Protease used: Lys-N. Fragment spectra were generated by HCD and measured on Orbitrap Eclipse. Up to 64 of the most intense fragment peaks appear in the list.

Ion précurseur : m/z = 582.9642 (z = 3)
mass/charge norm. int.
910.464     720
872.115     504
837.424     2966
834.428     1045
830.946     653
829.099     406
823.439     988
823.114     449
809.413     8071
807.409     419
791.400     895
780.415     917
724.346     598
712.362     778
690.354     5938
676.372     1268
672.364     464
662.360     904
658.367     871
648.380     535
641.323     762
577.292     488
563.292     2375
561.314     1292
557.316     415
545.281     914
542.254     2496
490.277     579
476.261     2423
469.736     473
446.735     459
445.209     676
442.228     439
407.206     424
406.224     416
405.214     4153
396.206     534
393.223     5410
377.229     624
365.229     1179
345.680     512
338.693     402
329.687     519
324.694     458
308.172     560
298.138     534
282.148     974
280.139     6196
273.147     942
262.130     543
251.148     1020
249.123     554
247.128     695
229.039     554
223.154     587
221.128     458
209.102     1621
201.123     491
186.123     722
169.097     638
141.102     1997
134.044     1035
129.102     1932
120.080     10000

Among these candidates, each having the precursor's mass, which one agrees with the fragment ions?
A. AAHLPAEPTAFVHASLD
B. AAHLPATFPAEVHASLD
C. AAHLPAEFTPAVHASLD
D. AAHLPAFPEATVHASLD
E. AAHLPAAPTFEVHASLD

Result: C, AAHLPAEFTPAVHASLD. The counts of b and y ions that match are 11 for A, 12 for B, 16 for C, 10 for D and 9 for E.

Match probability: 99%
Fragment ions:
| m/z | ion |
|---|---|
| 120.080 | imm. F |
| 134.044 | y1 |
| 141.102 | internal PA-CO |
| 169.097 | internal PA |
| 201.123 | internal SL |
| 209.102 | internal AH |
| 221.128 | internal FT-CO |
| 223.154 | internal HL-CO |
| 247.128 | y2 |
| 249.123 | internal FT |
| 251.148 | internal HL |
| 262.130 | b3-H2O |
| 280.139 | b3 |
| 298.138 | internal PAE |
| 308.172 | internal AVH |
| 345.680 | b7++ |
| 365.229 | a4 |
| 393.223 | b4 |
| 396.206 | y8-H2O++ |
| 405.214 | y8++ |
| 445.209 | internal PAEF |
| 469.736 | b9++ |
| 476.261 | internal PAVHA |
| 490.277 | b5 |
| 542.254 | y5 |
| 561.314 | b6 |
| 563.292 | internal PAVHAS |
| 577.292 | precursor-NH3+++ |
| 641.323 | y6 |
| 662.360 | a7 |
| 690.354 | b7 |
| 712.362 | y7 |
| 791.400 | y8-H2O |
| 809.413 | y8 |
| 837.424 | b8 |
| 910.464 | y9 |